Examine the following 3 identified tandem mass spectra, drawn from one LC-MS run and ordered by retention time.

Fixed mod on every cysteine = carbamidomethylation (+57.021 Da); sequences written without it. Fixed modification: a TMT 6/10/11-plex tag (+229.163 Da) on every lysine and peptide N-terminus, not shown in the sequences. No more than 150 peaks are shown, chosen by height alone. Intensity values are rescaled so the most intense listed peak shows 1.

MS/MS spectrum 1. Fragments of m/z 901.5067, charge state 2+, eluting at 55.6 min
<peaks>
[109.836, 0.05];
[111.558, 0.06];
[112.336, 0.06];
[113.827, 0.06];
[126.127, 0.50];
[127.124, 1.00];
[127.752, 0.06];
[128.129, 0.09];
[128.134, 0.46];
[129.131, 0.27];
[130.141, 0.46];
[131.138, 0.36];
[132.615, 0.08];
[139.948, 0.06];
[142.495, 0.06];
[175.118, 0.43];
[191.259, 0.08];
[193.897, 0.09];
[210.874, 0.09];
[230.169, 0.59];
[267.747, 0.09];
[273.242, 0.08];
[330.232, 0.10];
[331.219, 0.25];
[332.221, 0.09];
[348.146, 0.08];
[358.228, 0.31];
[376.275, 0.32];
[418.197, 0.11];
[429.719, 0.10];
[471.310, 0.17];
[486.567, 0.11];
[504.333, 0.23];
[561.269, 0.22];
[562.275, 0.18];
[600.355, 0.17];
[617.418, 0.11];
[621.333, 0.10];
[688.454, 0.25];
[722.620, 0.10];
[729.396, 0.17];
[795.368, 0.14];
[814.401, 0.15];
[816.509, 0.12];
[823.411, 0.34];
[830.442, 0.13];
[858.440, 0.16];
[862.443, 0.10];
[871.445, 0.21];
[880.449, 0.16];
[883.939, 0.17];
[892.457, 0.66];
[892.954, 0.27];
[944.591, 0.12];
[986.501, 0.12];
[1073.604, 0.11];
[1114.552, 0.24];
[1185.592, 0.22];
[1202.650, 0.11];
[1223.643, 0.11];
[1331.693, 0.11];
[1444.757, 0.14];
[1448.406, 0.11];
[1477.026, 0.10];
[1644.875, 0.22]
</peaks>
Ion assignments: 376.275 = y(1) +K, 504.333 = y(2) +Q, 617.418 = y(3) +L, 688.454 = y(4) +A, 816.509 = y(5) +Q, 1073.604 = y(7) +EQ, 1202.650 = y(8) +E, 1331.693 = y(9) +E, 358.228 = b(1) +Q, 471.310 = b(2) +L, 600.355 = b(3) +E, 729.396 = b(4) +E, 858.440 = b(5) +E, 986.501 = b(6) +Q, 1114.552 = b(7) +Q, 1185.592 = b(8) +A, 330.232 = a(1), 830.442 = a(5), 230.169 = intact tag, 126.127 = reporter ion, 127.124 = reporter ion, 128.129 = reporter ion, 128.134 = reporter ion, 129.131 = reporter ion, 130.141 = reporter ion, 131.138 = reporter ion
Peptide call: QLEEEQQALQK [almost certain, 99%]
Calculated mass: 1800.9987 Da | Matched intensity: 55% | Backbone bonds with an ion: 10 of 10 | Organism: Felis catus

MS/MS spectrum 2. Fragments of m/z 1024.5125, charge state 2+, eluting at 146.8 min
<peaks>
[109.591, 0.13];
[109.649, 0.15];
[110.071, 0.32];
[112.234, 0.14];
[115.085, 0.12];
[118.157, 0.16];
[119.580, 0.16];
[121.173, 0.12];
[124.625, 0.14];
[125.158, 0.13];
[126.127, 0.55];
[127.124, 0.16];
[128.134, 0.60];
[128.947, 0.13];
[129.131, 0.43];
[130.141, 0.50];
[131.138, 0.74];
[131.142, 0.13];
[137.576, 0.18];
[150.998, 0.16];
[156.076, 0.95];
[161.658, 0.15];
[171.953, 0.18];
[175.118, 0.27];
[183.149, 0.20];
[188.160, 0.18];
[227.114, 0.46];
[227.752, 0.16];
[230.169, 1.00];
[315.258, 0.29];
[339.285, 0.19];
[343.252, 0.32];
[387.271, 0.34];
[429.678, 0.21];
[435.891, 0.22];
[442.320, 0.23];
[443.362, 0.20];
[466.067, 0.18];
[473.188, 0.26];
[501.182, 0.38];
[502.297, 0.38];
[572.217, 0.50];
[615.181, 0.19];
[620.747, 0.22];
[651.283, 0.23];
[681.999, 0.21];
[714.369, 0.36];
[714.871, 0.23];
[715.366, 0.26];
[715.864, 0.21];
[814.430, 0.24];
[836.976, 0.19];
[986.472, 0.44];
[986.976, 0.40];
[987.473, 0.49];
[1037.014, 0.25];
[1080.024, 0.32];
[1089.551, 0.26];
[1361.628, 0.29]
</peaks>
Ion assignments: 175.118 = y(1) +R, 387.271 = y(3) +VL, 502.297 = y(4) +D, 714.369 = y(6) +PD, 343.252 = b(1) +L, 442.320 = b(2) +V, 1089.551 = b(8), 315.258 = a(1), 230.169 = intact tag, 126.127 = reporter ion, 127.124 = reporter ion, 128.134 = reporter ion, 129.131 = reporter ion, 130.141 = reporter ion, 131.138 = reporter ion, 131.142 = reporter ion, 715.366 = y(6) M+1
Peptide call: LVMDCVAAMNPDDVLR [highly likely, 90%]
Calculated mass: 2047.0103 Da | Matched intensity: 40% | Backbone bonds with an ion: 7 of 15 | Organism: Felis catus

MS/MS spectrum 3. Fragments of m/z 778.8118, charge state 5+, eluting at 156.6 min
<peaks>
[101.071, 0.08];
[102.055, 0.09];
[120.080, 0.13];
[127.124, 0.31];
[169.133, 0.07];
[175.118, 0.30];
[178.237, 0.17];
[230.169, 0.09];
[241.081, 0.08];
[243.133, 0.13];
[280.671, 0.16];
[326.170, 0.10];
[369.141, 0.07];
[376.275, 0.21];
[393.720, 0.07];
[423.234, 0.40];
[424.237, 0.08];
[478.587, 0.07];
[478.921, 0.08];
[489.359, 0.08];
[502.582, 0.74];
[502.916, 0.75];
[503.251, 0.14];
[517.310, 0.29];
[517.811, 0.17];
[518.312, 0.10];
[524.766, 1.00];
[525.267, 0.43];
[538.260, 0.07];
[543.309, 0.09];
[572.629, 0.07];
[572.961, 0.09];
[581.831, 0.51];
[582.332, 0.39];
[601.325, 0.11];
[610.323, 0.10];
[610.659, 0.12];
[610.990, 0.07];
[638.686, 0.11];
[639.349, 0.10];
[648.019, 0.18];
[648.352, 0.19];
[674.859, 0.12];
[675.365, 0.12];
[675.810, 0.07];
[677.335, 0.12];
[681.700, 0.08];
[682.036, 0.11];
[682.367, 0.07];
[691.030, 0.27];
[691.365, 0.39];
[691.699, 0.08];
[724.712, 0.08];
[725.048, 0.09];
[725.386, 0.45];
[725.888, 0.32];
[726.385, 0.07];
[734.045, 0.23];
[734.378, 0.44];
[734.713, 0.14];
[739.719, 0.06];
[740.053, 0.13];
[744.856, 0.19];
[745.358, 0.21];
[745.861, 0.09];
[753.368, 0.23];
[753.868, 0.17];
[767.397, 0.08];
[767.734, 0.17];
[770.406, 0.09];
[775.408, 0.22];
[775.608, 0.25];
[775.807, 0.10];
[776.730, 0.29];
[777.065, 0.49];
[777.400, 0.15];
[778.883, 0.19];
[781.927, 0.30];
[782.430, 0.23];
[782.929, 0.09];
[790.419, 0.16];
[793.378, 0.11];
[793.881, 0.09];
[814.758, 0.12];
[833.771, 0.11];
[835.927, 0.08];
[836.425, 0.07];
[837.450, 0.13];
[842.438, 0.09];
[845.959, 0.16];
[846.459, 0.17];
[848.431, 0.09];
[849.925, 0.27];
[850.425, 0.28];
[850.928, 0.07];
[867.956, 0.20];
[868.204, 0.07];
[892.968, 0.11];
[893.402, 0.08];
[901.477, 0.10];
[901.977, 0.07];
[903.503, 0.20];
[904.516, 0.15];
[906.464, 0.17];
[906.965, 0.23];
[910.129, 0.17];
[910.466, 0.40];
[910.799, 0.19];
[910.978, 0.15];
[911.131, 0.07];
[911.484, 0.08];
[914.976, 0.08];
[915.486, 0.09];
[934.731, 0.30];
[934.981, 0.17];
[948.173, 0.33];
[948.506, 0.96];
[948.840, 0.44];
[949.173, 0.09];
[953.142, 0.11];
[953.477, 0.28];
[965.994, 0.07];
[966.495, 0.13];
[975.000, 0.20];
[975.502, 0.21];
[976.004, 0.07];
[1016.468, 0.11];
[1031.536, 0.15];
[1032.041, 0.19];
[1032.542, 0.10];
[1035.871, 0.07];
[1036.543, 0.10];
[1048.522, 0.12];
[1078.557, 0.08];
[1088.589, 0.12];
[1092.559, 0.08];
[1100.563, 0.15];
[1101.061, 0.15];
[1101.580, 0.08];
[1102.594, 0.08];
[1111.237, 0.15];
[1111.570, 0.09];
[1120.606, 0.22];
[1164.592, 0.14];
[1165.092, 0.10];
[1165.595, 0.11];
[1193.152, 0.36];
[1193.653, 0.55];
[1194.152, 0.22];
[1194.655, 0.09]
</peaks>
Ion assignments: 175.118 = y(1) +R, 423.234 = y(3) +TF, 538.260 = y(4) +D, 517.310 = y(8)^2+, 581.831 = y(9)^2+ +E, 639.349 = y(10)^2+ +D, 674.859 = y(11)^2+ +A, 725.386 = y(12)^2+ +T, 781.927 = y(13)^2+ +L, 845.959 = y(14)^2+ +Q, 975.000 = y(16)^2+ +EE, 1031.536 = y(17)^2+ +L, 1193.152 = y(20)^2+ +PLL, 948.173 = y(23)^3+ +WRD, 1078.557 = y(26)^3+ +EFD, 280.671 = b(3)^2+ +SSR, 393.720 = b(5)^2+ +PE, 1048.522 = b(7) +FD, 524.766 = b(7)^2+, 753.368 = b(10)^2+ +WRD, 502.582 = b(10)^3+, 572.629 = b(12)^3+ +PL, 914.976 = b(13)^2+ +L, 610.323 = b(13)^3+, 648.019 = b(14)^3+ +L, 691.030 = b(15)^3+ +E, 1100.563 = b(16)^2+ +E, 734.045 = b(16)^3+, 1164.592 = b(17)^2+ +Q, 776.730 = b(17)^3+, 910.129 = b(21)^3+, 953.142 = b(22)^3+ +E, 677.335 = y(5)-NH3, 790.419 = y(6)-NH3, 903.503 = y(7)-NH3, 837.450 = y(14)-NH3^2+, 901.477 = y(15)-H2O^2+, 965.994 = y(16)-H2O^2+, 966.495 = y(16)-NH3^2+, 543.309 = b(3)-NH3, 744.856 = b(10)-NH3^2+, 793.378 = b(11)-NH3^2+, 849.925 = b(12)-NH3^2+, 906.464 = b(13)-NH3^2+, 775.408 = precursor-NH3^5+, 243.133 = int(LE), 326.170 = int(DPL), 101.071 = imm. Q, 102.055 = imm. E, 120.080 = imm. F, 230.169 = intact tag, 127.124 = reporter ion, 424.237 = y(3) M+1, 502.916 = b(10)^3+ M+1, 503.251 = b(10)^3+ M+2, 517.811 = y(8)^2+ M+1, 518.312 = y(8)^2+ M+2, 525.267 = b(7)^2+ M+1, 572.961 = b(12)^3+ M+1, 582.332 = y(9)^2+ M+1, 610.659 = b(13)^3+ M+1, 610.990 = b(13)^3+ M+2, 648.352 = b(14)^3+ M+1, 675.365 = y(11)^2+ M+1, 691.365 = b(15)^3+ M+1, 691.699 = b(15)^3+ M+2, 725.888 = y(12)^2+ M+1, 726.385 = y(12)^2+ M+2, 734.378 = b(16)^3+ M+1, 734.713 = b(16)^3+ M+2, 745.358 = b(10)-NH3^2+ M+1, 745.861 = b(10)-NH3^2+ M+2, 753.868 = b(10)^2+ M+1, 775.608 = precursor-NH3^5+ M+1, 775.807 = precursor-NH3^5+ M+2, 777.065 = b(17)^3+ M+1, 777.400 = b(17)^3+ M+2, 782.430 = y(13)^2+ M+1, 782.929 = y(13)^2+ M+2, 793.881 = b(11)-NH3^2+ M+1, 846.459 = y(14)^2+ M+1, 850.425 = b(12)-NH3^2+ M+1, 850.928 = b(12)-NH3^2+ M+2, 901.977 = y(15)-H2O^2+ M+1, 906.965 = b(13)-NH3^2+ M+1, 910.466 = b(21)^3+ M+1, 910.799 = b(21)^3+ M+2, 911.131 = b(21)^3+ M+3, 915.486 = b(13)^2+ M+1, 948.506 = y(23)^3+ M+1, 948.840 = y(23)^3+ M+2, 949.173 = y(23)^3+ M+3, 953.477 = b(22)^3+ M+1, 975.502 = y(16)^2+ M+1, 976.004 = y(16)^2+ M+2, 1032.041 = y(17)^2+ M+1, 1032.542 = y(17)^2+ M+2, 1101.061 = b(16)^2+ M+1, 1165.092 = b(17)^2+ M+1, 1165.595 = b(17)^2+ M+2, 1193.653 = y(20)^2+ M+1, 1194.152 = y(20)^2+ M+2, 1194.655 = y(20)^2+ M+3
Peptide call: SSRPEFDWRDPLLLEEQLTADEILIRDTFR [almost certain, 99%]
Calculated mass: 3889.0213 Da | Matched intensity: 81% | Backbone bonds with an ion: 19 of 29 | Organism: Felis catus

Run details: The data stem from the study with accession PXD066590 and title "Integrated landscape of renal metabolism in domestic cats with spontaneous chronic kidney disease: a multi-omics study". Sample species: Felis catus. Experimental condition: material: kidney cortex. Proteins were proteolysed with trypsin. Acquisition was done on Orbitrap Fusion Lumos.